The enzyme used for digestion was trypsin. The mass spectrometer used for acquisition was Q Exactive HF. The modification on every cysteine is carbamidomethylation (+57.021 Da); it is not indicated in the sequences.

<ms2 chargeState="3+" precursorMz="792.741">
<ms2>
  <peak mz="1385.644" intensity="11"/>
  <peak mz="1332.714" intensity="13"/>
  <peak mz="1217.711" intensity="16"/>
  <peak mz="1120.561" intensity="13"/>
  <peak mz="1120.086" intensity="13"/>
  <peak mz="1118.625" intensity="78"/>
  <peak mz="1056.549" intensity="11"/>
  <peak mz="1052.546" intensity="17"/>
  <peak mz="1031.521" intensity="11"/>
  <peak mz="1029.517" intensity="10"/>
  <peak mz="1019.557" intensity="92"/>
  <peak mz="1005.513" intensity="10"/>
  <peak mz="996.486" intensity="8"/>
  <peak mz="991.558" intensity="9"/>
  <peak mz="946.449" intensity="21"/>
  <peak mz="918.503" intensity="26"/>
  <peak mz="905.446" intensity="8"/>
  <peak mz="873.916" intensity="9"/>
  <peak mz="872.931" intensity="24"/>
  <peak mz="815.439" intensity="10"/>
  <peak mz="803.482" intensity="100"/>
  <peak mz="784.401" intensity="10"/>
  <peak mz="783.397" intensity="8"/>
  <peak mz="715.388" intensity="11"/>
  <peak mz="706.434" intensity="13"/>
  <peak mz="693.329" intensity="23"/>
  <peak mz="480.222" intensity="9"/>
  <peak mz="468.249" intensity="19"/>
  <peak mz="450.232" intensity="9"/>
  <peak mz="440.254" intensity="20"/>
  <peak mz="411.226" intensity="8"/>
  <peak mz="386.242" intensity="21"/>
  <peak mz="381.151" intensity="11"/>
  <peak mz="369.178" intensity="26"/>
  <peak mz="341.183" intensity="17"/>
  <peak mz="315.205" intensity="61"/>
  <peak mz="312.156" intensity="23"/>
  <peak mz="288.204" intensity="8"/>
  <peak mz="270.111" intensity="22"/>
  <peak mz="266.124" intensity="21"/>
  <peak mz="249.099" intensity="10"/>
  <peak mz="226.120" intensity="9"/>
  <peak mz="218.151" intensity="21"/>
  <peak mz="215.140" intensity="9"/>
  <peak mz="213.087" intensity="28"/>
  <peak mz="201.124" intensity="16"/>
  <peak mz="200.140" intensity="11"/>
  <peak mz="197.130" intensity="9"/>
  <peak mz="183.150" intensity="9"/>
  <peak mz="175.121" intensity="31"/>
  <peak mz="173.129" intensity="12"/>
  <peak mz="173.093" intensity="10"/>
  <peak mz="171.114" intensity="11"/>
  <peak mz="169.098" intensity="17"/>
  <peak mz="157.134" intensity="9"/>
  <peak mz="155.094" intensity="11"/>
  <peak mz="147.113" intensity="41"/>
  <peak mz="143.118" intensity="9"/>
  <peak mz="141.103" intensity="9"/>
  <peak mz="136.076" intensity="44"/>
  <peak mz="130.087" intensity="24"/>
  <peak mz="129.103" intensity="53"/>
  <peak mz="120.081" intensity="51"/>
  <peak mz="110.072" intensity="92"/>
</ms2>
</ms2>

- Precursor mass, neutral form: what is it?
  Multiplying (m/z − 1.00728) by 3 gives a neutral mass of 2375.201 Da.

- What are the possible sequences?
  {"HQDVFSSAQ[Deamidated]RLDPVYFVAPAK": 0.90}

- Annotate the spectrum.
  110.072 is immonium H, 120.081 is immonium F, 129.103 is y(1)-H2O, 130.087 is y(1)-NH3, 136.076 is immonium Y, 147.113 is y(1), 200.140 is y(2)-H2O, 201.124 is y(2)-NH3, 218.151 is y(2), 249.099 is b(2)-NH3, 266.124 is b(2), 312.156 is internal DPV, 315.205 is y(3), 381.151 is b(3), 386.242 is y(4), 480.222 is b(4), 693.329 is b(12)²⁺, 872.931 is b(15)²⁺, 946.449 is b(16)²⁺, 991.558 is y(9), 1031.521 is b(18)²⁺, 1120.086 is y(20)²⁺, 1385.644 is b(12)

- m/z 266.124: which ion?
  Assignment for m/z 266.124: b(2), i.e. the first 2 residues (HQ), charge 1+.